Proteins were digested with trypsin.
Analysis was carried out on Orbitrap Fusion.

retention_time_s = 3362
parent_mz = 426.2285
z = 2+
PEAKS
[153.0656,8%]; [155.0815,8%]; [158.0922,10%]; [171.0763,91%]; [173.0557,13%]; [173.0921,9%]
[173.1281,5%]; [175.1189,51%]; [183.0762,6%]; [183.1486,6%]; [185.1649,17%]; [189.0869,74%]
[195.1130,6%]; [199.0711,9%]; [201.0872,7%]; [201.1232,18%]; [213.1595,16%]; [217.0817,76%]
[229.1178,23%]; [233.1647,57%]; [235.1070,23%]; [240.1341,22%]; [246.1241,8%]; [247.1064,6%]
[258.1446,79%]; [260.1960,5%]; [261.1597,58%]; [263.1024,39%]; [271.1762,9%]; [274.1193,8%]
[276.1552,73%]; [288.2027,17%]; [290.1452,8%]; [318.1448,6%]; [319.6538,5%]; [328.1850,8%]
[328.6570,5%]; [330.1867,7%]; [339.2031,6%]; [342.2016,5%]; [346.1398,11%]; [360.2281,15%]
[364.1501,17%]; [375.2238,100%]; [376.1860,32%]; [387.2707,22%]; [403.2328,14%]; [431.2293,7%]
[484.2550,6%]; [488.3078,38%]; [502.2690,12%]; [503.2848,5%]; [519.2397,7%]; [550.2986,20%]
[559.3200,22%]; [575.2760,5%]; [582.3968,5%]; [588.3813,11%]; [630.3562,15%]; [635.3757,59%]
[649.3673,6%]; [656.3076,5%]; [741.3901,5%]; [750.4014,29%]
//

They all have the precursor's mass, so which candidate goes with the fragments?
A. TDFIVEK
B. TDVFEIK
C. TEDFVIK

A, TDFIVEK. Match counts for b and y ions: 7 for A, 4 for B and 2 for C.

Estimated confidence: confident
Interpreted peaks: 185.16 [internal IV-CO], 189.09 [a2], 199.07 [b2-H2O], 201.12 [internal VE-CO], 213.16 [internal IV], 217.08 [b2], 229.12 [internal VE], 233.16 [internal FI-CO], 235.11 [internal DF-CO], 258.14 [y2-H2O], 261.16 [internal FI], 263.10 [internal DF], 276.16 [y2], 342.20 [internal IVE], 346.14 [b3-H2O], 360.23 [internal FIV], 364.15 [b3], 375.22 [y3], 376.19 [internal DFI], 488.31 [y4], 635.38 [y5], 750.40 [y6]